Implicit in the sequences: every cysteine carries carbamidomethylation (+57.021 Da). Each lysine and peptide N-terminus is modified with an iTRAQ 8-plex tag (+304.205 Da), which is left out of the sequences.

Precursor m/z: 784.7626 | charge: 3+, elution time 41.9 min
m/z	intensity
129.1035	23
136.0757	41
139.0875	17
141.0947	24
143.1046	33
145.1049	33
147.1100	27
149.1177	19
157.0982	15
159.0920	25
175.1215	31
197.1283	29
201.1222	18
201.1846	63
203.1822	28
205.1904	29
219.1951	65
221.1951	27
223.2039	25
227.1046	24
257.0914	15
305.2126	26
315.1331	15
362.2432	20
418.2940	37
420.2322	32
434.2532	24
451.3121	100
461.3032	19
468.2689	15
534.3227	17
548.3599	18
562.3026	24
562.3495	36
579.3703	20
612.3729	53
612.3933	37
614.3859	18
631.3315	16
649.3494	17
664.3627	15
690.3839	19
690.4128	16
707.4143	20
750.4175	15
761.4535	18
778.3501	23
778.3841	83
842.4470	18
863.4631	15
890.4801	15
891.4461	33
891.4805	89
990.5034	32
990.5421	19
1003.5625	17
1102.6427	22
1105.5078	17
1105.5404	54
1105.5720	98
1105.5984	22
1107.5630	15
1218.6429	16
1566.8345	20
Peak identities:
whole tag 305.2126
b(1) 434.2532
y(1) 451.3121
a(2) 534.3227
b(2) 562.3026
y(2)-NH3 562.3495
y(2) 579.3703
b(3)-H2O 631.3315
b(3) 649.3494
y(3)-NH3 690.4128
b(4) 778.3841
b(5) 891.4805
b(6) 990.5421
b(7) 1105.5720
b(8) 1218.6429
Top hit: EQSELVDLAENIQQK (near certain)
Formula: C87[13C]14H170N26[15N]2O35
Intensity explained: 32%
Protein's organism: Felis catus
Measured neutral mass: 2351.266 Da

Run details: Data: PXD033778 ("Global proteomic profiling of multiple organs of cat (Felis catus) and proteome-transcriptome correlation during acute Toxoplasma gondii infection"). The sample originates from Felis catus. Sample details: time: 7 days post-infection. Digestion protease: trypsin. Instrument used: TripleTOF 5600.